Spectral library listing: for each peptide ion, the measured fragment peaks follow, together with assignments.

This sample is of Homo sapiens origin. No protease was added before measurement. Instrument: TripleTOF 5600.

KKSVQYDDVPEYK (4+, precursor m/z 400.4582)
964.468: 100 = b8,
536.273: 95 = y4,
1598.801: 47 = parent,
1063.548: 23 = b9,
310.176: 16 = y2,
1035.542: 13 = a9,
947.446: 9 = b8-NH3,
227.102: 8 = internal PE,
421.210: 8 = y3-H2O,
136.073: 7 = imm Y,
849.455: 7 = b7,
439.220: 5 = y3,
397.204: 5,
129.100: 4 = b2^2,
390.167: 4 = internal PEY,
247.107: 3,
394.122: 3 = internal YDD,
147.110: 3 = y1,
279.096: 3 = internal YD,
571.357: 3 = b5,
292.163: 2 = y2-H2O,
799.416: 2,
1035.566: 2,
832.439: 2 = b7-NH3,
1064.576: 2,
554.340: 2 = b5-NH3,
946.467: 2 = b8-H2O,
571.371: 2,
500.256: 2,
999.480: 2,
672.389: 2,
257.195: 2 = b2,
964.481: 2,
1580.795: 2,
408.179: 2,
1063.584: 2,
353.718: 2,
1045.535: 1 = b9-H2O,
836.383: 1,
275.101: 1,
964.498: 1,
187.105: 1 = internal SV,
340.181: 1,
474.729: 1,
443.297: 1 = b4,
734.409: 1 = b6,
717.391: 1 = b6-NH3,
522.186: 1 = internal QYDD,
482.774: 1,
251.103: 1 = internal YD-CO,
536.321: 1,
583.247: 1
Assignment confidence: confident